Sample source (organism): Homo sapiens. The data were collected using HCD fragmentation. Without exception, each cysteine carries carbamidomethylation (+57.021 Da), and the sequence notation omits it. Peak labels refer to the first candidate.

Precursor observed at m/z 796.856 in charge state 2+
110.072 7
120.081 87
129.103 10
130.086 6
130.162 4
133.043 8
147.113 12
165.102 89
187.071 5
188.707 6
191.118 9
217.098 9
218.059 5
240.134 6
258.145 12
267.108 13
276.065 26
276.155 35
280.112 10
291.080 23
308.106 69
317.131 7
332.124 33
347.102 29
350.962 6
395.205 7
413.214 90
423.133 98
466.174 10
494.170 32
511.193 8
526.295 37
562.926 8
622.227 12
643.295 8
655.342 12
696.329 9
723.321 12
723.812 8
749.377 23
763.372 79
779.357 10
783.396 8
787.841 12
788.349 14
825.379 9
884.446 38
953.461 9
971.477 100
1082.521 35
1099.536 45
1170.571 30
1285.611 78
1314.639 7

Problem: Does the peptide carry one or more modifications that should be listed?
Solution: No, none to report.

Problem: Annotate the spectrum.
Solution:
- 147.11: y1
- 276.16: y2
- 413.21: y3
- 526.30: y4
- 655.34: y5
- 783.40: y6
- 884.45: y7
- 971.48: y8
- 1099.54: y9
- 1170.57: y10
- 1285.61: y11
- 723.32: y12++
- 308.11: b2
- 423.13: b3
- 494.17: b4
- 622.23: b5
- 129.10: y1-H2O
- 130.09: y1-NH3
- 258.15: y2-H2O
- 395.21: y3-H2O
- 953.46: y8-H2O
- 1082.52: y9-NH3
- 280.11: a2
- 466.17: a4
- 787.84: precursor-H2O++
- 788.35: precursor-NH3++
- 187.07: int. DA
- 267.11: int. HE
- 276.07: int. CD
- 347.10: int. CDA
- 110.07: imm. H
- 120.08: imm. F
- 133.04: imm. C(cam)

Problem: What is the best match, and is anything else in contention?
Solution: FCDAQSTQEIHEK
Assignment confidence: 0.99